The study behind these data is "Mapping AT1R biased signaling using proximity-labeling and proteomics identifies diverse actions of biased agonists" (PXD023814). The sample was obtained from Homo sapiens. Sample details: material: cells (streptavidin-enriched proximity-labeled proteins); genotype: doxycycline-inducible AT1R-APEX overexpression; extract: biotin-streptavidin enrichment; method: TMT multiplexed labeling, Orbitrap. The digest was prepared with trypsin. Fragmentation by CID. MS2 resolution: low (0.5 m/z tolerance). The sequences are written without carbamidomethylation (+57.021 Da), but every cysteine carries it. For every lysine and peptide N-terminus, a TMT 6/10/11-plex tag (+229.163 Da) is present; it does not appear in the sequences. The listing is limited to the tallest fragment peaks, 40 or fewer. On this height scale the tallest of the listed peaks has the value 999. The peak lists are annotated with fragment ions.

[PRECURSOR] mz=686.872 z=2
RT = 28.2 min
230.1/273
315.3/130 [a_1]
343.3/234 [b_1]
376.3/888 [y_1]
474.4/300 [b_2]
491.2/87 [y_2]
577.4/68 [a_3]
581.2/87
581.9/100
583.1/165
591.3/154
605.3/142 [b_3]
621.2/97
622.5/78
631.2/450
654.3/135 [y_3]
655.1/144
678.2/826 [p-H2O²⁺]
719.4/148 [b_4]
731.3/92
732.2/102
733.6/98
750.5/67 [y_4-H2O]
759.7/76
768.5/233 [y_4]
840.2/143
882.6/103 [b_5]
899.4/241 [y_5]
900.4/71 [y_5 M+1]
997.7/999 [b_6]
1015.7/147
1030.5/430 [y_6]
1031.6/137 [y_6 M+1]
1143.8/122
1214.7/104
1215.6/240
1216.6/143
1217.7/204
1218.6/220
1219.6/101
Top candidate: IMMNYDK (prob. 99%)
Chemical formula: C55[13C]8H103N11[15N]2O16S2; Monoisotopic mass: 1371.7296 Da; Explained intensity: 61%; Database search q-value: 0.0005; Species: Homo sapiens; Observed mass: 1371.729 Da; Order not fixed by the main ion series: none